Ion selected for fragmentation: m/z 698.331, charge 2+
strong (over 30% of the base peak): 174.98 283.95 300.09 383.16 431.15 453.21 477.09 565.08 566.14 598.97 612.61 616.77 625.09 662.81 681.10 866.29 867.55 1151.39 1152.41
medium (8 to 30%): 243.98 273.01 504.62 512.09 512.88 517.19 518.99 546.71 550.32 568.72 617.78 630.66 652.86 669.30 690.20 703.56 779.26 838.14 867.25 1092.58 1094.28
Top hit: FPGEVSVDGDAFR, probability 99%
Modifications: none; Molecular formula: C62H90N16O21; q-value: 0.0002; Stretches of unproven order: V7-D8, G9-F12
Fragment matches:
ion	m/z
y1 +R	174.98
y5	565.08
y7 +VD	779.26
y8 +S	866.29
y10 +EV	1094.28
y11 +G	1151.39
y12++ +P	625.09
b4	431.15
b3-H2O	283.95
b5-H2O	512.09
prec-NH3++	690.20
y5 isotope	566.14
y8 isotope	867.25
y11 isotope	1152.41

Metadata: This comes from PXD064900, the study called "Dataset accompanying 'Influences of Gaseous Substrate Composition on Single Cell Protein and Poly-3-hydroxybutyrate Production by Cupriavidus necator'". The sample under study is from Cupriavidus necator H16. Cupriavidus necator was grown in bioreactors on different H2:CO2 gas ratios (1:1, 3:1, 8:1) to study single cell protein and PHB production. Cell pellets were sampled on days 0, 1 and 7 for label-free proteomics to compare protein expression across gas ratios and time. Recorded for this sample: strain: H16 (ATCC 17699); material: cell pellet; medium: defined minimal medium DSM 55 modified. Digestion enzyme: trypsin. For these measurements the instrument was Orbitrap Fusion Lumos. MS2 resolution: low (0.5 m/z tolerance).